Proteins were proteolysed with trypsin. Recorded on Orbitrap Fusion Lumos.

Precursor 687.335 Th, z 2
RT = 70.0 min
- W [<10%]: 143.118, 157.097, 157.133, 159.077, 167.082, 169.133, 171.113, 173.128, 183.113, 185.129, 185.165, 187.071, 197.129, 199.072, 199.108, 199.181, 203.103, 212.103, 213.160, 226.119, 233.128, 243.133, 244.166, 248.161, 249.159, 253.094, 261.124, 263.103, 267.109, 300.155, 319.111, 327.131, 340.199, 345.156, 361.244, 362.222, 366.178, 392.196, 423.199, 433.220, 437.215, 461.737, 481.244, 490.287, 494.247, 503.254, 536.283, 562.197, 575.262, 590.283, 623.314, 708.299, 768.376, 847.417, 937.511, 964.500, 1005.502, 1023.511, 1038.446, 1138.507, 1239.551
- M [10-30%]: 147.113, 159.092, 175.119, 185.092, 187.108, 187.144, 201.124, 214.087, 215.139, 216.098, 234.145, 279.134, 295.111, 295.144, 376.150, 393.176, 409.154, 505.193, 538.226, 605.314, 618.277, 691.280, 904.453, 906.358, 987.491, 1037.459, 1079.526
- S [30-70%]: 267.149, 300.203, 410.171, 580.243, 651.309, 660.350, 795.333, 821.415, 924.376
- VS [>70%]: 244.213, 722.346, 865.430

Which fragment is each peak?
147.113 is y1 +K | 248.161 is y2 +T | 361.244 is y3 +I | 490.287 is y4 +E | 605.314 is y5 +D | 768.376 is y6 +Y | 865.430 is y7 +P | 433.220 is y7^2+ | 964.500 is y8 +V | 1079.526 is y9 +D | 295.144 is b2 +FF | 410.171 is b3 +D | 847.417 is y7-H2O | 267.149 is a2 | 376.150 is internal-PYD | 505.193 is internal-PYDE | 618.277 is internal-PYDEI

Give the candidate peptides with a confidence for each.
FFDVPYDEITK
Estimated confidence: firm

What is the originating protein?
Uncharacterized protein (EHI_111210, C4M5H0), residues 63 to 73.

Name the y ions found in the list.
y1, y2, y3, y4, y5, y6, y7, y8 and y9.